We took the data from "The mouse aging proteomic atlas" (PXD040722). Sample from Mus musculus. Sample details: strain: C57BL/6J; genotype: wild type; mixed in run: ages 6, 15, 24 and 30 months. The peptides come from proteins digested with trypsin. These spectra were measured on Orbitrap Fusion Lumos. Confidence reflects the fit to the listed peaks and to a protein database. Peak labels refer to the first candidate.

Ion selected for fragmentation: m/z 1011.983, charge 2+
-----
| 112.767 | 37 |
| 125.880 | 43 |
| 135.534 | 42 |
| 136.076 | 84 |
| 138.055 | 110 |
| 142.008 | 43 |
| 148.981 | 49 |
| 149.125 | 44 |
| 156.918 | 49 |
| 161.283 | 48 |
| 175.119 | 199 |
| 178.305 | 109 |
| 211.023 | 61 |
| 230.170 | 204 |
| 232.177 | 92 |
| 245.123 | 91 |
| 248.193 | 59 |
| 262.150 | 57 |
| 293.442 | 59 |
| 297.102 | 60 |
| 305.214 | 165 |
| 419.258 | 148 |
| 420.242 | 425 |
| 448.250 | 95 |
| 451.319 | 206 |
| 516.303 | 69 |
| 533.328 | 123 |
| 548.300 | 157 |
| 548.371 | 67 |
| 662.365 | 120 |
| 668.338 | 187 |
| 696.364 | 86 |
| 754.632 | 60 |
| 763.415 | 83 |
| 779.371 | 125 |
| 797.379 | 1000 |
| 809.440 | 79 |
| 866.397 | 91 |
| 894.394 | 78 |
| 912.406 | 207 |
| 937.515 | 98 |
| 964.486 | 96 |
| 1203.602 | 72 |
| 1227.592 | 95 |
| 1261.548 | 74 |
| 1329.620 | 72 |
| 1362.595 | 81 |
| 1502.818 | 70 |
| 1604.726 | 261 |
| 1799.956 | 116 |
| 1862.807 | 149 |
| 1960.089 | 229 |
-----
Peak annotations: 175.119 [y1 +R], 262.150 [y2 +S], 448.250 [y4 +SV], 668.338 [y6 +GY], 797.379 [y7 +E], 912.406 [y8 +D], 420.242 [b1 +[TMTpro]-D], 533.328 [b2 +I], 662.365 [b3 +E], 763.415 [b4 +T], 964.486 [b6 +SN], 245.123 [y2-NH3], 779.371 [y7-H2O], 894.394 [y8-H2O], 136.076 [imm(Y)], 305.214 [tag ion]
Proposed peptide: [TMTpro]-DIETSNFDEGYSVSR, confident, 99%
Mods: a TMTpro tag on the N-terminus
Chemical formula: C80[13C]7H132N20[15N]2O33
Calculated monoisotopic mass: 2021.9503 Da
Backbone bonds with an ion: 11 of 14
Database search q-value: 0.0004
Protein: Dermokine (Dmkn, Q6P253)
Position in protein: 291-305
Species: Mus musculus
Observed mass: 2021.951 Da
Order taken from the database: S5-N6, G10-Y11, S12-V13